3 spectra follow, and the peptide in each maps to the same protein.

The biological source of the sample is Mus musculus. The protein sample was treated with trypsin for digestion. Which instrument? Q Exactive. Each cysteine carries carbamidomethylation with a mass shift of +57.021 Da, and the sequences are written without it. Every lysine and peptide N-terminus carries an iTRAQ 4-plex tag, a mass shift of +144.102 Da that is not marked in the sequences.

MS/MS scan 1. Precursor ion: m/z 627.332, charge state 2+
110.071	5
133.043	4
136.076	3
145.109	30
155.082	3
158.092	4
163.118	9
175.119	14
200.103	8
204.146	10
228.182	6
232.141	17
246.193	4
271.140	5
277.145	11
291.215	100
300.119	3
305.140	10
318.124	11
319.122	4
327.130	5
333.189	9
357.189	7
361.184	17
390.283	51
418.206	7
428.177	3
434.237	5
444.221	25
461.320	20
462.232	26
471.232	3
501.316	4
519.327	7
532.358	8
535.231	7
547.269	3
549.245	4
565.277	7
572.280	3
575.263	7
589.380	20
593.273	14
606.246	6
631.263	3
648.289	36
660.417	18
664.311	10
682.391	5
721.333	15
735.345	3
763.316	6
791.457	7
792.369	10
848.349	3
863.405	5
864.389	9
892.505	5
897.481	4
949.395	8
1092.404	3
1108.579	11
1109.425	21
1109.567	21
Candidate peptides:
#1 PDNTYEVK: 99%
Annotation:
110.071	5	unassigned
133.043	4	unassigned
136.076	3	immonium Y
145.109	30	whole tag
155.082	3	unassigned
158.092	4	unassigned
163.118	9	unassigned
175.119	14	unassigned
200.103	8	unassigned
204.146	10	unassigned
228.182	6	unassigned
232.141	17	unassigned
246.193	4	unassigned
271.140	5	unassigned
277.145	11	unassigned
291.215	100	y1
300.119	3	unassigned
305.140	10	unassigned
318.124	11	unassigned
319.122	4	unassigned
327.130	5	unassigned
333.189	9	y4-NH3²⁺
357.189	7	b2
361.184	17	unassigned
390.283	51	y2
418.206	7	unassigned
428.177	3	unassigned
434.237	5	unassigned
444.221	25	unassigned
461.320	20	unassigned
462.232	26	unassigned
471.232	3	b3
501.316	4	y3-H2O
519.327	7	y3
532.358	8	unassigned
535.231	7	unassigned
547.269	3	unassigned
549.245	4	unassigned
565.277	7	unassigned
572.280	3	b4
575.263	7	unassigned
589.380	20	unassigned
593.273	14	unassigned
606.246	6	unassigned
631.263	3	unassigned
648.289	36	unassigned
660.417	18	unassigned
664.311	10	unassigned
682.391	5	y4
721.333	15	unassigned
735.345	3	b5
763.316	6	unassigned
791.457	7	unassigned
792.369	10	unassigned
848.349	3	unassigned
863.405	5	unassigned
864.389	9	b6
892.505	5	unassigned
897.481	4	y6
949.395	8	unassigned
1092.404	3	unassigned
1108.579	11	unassigned
1109.425	21	unassigned
1109.567	21	unassigned

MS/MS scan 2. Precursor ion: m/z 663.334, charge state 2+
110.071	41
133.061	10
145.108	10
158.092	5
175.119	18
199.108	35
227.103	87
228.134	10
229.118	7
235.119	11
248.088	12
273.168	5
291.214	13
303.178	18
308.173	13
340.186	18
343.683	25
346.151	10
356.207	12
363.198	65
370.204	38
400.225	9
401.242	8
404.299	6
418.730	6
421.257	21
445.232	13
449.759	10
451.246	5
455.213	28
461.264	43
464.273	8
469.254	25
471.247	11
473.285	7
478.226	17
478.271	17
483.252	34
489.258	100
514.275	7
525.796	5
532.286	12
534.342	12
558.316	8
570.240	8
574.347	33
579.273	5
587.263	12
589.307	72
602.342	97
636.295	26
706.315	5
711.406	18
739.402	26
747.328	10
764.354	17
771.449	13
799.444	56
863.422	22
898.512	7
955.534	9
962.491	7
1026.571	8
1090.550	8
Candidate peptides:
#1 GTWIHPEIDN: 99%
Annotation:
110.071	41	immonium H
133.061	10	y1
145.108	10	whole tag
158.092	5	unassigned
175.119	18	unassigned
199.108	35	unassigned
227.103	87	unassigned
228.134	10	unassigned
229.118	7	unassigned
235.119	11	unassigned
248.088	12	y2
273.168	5	unassigned
291.214	13	unassigned
303.178	18	b2
308.173	13	unassigned
340.186	18	int PEI
343.683	25	unassigned
346.151	10	unassigned
356.207	12	unassigned
363.198	65	unassigned
370.204	38	b5²⁺
400.225	9	unassigned
401.242	8	unassigned
404.299	6	unassigned
418.730	6	b6²⁺
421.257	21	unassigned
445.232	13	unassigned
449.759	10	unassigned
451.246	5	unassigned
455.213	28	int PEID
461.264	43	a3
464.273	8	unassigned
469.254	25	unassigned
471.247	11	b3-H2O
473.285	7	unassigned
478.226	17	unassigned
478.271	17	unassigned
483.252	34	b7²⁺
489.258	100	b3
514.275	7	unassigned
525.796	5	unassigned
532.286	12	unassigned
534.342	12	unassigned
558.316	8	unassigned
570.240	8	y5-NH3
574.347	33	a4
579.273	5	unassigned
587.263	12	y5
589.307	72	unassigned
602.342	97	b4
636.295	26	unassigned
706.315	5	y6-H2O
711.406	18	a5
739.402	26	b5
747.328	10	unassigned
764.354	17	unassigned
771.449	13	unassigned
799.444	56	unassigned
863.422	22	unassigned
898.512	7	unassigned
955.534	9	unassigned
962.491	7	unassigned
1026.571	8	unassigned
1090.550	8	unassigned

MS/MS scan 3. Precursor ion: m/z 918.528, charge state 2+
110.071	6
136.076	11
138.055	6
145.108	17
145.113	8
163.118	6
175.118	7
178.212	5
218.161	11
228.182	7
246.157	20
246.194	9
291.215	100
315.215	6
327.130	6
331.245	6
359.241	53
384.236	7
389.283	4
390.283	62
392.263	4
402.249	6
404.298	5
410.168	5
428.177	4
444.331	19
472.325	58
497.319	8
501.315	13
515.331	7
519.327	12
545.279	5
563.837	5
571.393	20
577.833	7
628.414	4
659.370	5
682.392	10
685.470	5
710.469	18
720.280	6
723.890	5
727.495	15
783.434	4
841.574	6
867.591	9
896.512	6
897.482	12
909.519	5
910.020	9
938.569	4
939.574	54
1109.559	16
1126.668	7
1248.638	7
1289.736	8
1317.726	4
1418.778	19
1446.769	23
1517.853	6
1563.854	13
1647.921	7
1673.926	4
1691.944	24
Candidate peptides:
#1 TLIVRPDNTYEVK: 99%
Annotation:
110.071	6	unassigned
136.076	11	immonium Y
138.055	6	unassigned
145.108	17	whole tag
145.113	8	unassigned
163.118	6	unassigned
175.118	7	unassigned
178.212	5	unassigned
218.161	11	a1
228.182	7	unassigned
246.157	20	b1
246.194	9	unassigned
291.215	100	y1
315.215	6	unassigned
327.130	6	int PDN
331.245	6	a2
359.241	53	b2
384.236	7	unassigned
389.283	4	unassigned
390.283	62	y2
392.263	4	unassigned
402.249	6	unassigned
404.298	5	unassigned
410.168	5	unassigned
428.177	4	int PDNT
444.331	19	a3
472.325	58	b3
497.319	8	unassigned
501.315	13	y3-H2O
515.331	7	unassigned
519.327	12	y3
545.279	5	unassigned
563.837	5	unassigned
571.393	20	b4
577.833	7	b9²⁺
628.414	4	unassigned
659.370	5	b10²⁺
682.392	10	y4
685.470	5	unassigned
710.469	18	b5-NH3
720.280	6	int PDNTYE
723.890	5	b11²⁺
727.495	15	b5
783.434	4	y5
841.574	6	unassigned
867.591	9	unassigned
896.512	6	unassigned
897.482	12	y6
909.519	5	precursor-H2O²⁺
910.020	9	precursor-NH3²⁺
938.569	4	unassigned
939.574	54	b7
1109.559	16	y8
1126.668	7	unassigned
1248.638	7	y9-NH3
1289.736	8	a10
1317.726	4	b10
1418.778	19	a11
1446.769	23	b11
1517.853	6	unassigned
1563.854	13	unassigned
1647.921	7	unassigned
1673.926	4	unassigned
1691.944	24	unassigned

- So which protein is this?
  Calreticulin (Calr, P14211).

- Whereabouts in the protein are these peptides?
  TLIVRPDNTYEVK (173-185), PDNTYEVK (178-185), GTWIHPEIDN (287-296).

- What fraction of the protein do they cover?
  Residue count: 23 covered of 416 total (6%).